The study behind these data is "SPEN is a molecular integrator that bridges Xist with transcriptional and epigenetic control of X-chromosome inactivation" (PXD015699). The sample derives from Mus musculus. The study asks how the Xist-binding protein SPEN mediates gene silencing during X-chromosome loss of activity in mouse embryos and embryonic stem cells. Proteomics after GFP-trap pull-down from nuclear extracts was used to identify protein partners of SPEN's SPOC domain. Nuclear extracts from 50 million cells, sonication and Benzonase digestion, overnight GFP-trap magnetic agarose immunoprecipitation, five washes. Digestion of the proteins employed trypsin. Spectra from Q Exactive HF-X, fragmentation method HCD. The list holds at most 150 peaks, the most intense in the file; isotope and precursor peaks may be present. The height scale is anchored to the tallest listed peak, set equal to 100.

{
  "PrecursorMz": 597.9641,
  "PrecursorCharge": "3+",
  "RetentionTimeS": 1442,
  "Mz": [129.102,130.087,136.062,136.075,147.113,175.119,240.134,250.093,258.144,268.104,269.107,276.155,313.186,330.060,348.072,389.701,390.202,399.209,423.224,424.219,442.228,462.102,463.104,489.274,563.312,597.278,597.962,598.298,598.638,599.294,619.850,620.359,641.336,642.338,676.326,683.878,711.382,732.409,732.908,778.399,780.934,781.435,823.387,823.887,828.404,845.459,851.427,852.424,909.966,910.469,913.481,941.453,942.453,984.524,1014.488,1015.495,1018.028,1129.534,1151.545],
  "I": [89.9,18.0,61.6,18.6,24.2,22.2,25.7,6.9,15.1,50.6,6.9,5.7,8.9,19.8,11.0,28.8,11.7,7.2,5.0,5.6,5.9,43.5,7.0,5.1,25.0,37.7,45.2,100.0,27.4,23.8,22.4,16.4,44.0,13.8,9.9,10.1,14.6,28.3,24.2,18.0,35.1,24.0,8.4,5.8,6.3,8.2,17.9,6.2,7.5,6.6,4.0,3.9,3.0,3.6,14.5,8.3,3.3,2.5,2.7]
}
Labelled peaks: 147.113 is y(1) +K, 276.155 is y(2) +E, 423.224 is y(3) +F, 851.427 is y(7), 1014.488 is y(8) +Y, 1151.545 is y(9) +H, 399.209 is b(3) +RQN, 641.336 is b(5) +LE, 778.399 is b(6) +H, 389.701 is b(6)++, 941.453 is b(7) +Y, 823.387 is b(13)++, 129.102 is y(1)-H2O, 130.087 is y(1)-NH3, 258.144 is y(2)-H2O, 676.326 is b(11)-H2O++, 597.962 is precursor+++, 136.075 is immonium Y, 390.202 is b(6)++ 13C, 642.338 is b(5) 13C, 823.887 is b(13)++ 13C, 852.424 is y(7) 13C, 942.453 is b(7) 13C, 1015.495 is y(8) 13C
Proposed peptides:
  RQNLEHYNGKEFEK [99%]
Calculated monoisotopic mass: 1790.8700 Da
Mass error: +0.3 ppm
Intensity explained: 37%
Cleavages seen: 7 of 13
Observed mass: 1790.870 Da
Residues the ladder does not order: R1-N3, L4-E5, N8-E11